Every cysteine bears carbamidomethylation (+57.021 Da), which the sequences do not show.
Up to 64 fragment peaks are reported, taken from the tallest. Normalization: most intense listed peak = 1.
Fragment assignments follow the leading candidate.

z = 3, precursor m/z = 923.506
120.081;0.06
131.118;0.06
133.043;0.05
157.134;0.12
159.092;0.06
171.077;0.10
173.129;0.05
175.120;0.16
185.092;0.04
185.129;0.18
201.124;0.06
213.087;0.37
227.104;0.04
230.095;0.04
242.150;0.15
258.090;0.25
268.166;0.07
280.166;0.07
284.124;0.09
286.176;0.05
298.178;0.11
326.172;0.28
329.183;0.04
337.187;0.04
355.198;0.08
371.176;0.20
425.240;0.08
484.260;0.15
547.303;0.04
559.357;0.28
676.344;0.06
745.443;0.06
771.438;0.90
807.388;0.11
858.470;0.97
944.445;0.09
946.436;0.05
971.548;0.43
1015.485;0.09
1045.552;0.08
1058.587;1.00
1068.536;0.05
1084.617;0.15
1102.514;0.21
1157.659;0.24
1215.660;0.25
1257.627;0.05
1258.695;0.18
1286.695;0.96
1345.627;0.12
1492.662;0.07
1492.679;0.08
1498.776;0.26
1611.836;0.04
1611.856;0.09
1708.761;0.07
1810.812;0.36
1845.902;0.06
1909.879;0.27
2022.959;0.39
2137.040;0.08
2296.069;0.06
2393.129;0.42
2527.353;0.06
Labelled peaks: 120.081 [immonium F], 157.134 [int(AI-CO)], 173.129 [int(SL-CO)], 175.120 [y1], 185.092 [int(SP)], 185.129 [int(AI)], 201.124 [int(SL)], 213.087 [int(PD)], 227.104 [int(PE)], 242.150 [b2], 280.166 [int(LSP-H2O)], 284.124 [int(APD)], 298.178 [int(LSP)], 326.172 [int(PDL)], 329.183 [b3], 425.240 [int(PDLV)], 559.357 [y5], 745.443 [b6], 771.438 [y7], 858.470 [y8], 1058.587 [y10], 1084.617 [b9], 1157.659 [y11], 1215.660 [b10], 1258.695 [a11], 1286.695 [b11], 1498.776 [b13], 1611.856 [b14], 2527.353 [y23]
Best match: LQSFLRPEIMAPDLVSLSPDTVAIR, high
PTMs: none
Calculated monoisotopic mass: 2767.4942 Da
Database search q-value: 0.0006
From protein: Intraflagellar transport protein 80 (Tb10.61.1560, Q388A9)
Species: Trypanosoma brucei
Neutral mass: 2767.496 Da
Order not fixed by the main ion series: L1-Q2, F4-R6, P7-I9, P12-D13, S16-L17, P19-D20, T21-I24

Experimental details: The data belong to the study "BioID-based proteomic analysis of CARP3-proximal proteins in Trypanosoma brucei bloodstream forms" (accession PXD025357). Sample organism: Trypanosoma brucei. Conditions of this sample: material: cells; time: bloodstream form. Digestion enzyme: trypsin. What were the spectra measured on? Q Exactive. Charge deconvolution was applied to those fragments whose charge was readable.